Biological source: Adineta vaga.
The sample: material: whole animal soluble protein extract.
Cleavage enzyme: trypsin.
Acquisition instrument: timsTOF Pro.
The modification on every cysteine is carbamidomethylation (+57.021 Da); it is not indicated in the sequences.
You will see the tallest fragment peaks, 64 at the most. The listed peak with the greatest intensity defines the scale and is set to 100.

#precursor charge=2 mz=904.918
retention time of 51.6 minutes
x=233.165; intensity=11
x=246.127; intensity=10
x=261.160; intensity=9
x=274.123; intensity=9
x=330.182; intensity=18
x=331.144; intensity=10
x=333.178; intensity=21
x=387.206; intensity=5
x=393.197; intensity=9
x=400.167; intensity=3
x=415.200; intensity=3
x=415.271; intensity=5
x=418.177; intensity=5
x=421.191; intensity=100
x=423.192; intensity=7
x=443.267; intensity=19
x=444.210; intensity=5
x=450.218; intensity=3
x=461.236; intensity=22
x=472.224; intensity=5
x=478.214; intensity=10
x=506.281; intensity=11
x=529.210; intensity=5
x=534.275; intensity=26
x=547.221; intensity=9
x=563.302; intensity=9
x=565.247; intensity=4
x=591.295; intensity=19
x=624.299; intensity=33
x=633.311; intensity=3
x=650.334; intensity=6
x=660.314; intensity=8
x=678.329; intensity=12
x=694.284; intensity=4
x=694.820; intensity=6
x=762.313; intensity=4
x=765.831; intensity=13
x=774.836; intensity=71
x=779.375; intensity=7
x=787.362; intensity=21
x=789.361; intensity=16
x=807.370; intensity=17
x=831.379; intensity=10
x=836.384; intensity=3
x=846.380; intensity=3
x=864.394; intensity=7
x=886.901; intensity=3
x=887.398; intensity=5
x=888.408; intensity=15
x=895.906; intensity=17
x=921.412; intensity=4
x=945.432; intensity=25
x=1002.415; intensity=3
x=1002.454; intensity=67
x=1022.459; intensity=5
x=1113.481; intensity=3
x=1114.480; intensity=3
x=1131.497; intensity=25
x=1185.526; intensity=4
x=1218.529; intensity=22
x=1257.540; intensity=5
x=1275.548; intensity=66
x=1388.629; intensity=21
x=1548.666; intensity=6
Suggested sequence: FLCLGSEGGTYYQGEK
Confidence in the match: 99%
Chemical formula: C80H117N19O27S; Theoretical neutral mass: 1807.8087 Da; Bond coverage: 13 of 15; Observed mass: 1807.821 Da; Residues the ladder does not order: G14-K16
Peak labels: 233.165 (a2); 246.127 (LC-CO internal); 261.160 (b2); 274.123 (LC internal); 331.144 (CLG internal); 333.178 (y3); 387.206 (LCL internal); 393.197 (a3); 418.177 (CLGS internal); 421.191 (b3); 444.210 (y4-NH3); 461.236 (y4); 506.281 (a4); 534.275 (b4); 563.302 (a5); 591.295 (b5); 624.299 (y5); 650.334 (a6); 660.314 (b6-H2O); 678.329 (b6); 694.820 (y13^2); 765.831 (y14-H2O^2); 774.836 (y14^2); 779.375 (a7); 787.362 (y6); 789.361 (b7-H2O); 807.370 (b7); 831.379 (y15^2); 846.380 (b8-H2O); 864.394 (b8); 888.408 (y7); 895.906 (p-H2O^2); 921.412 (b9); 945.432 (y8); 1002.454 (y9); 1022.459 (b10); 1113.481 (y10-H2O); 1114.480 (y10-NH3); 1131.497 (y10); 1185.526 (b11); 1218.529 (y11); 1257.540 (y12-H2O); 1275.548 (y12); 1388.629 (y13); 1548.666 (y14)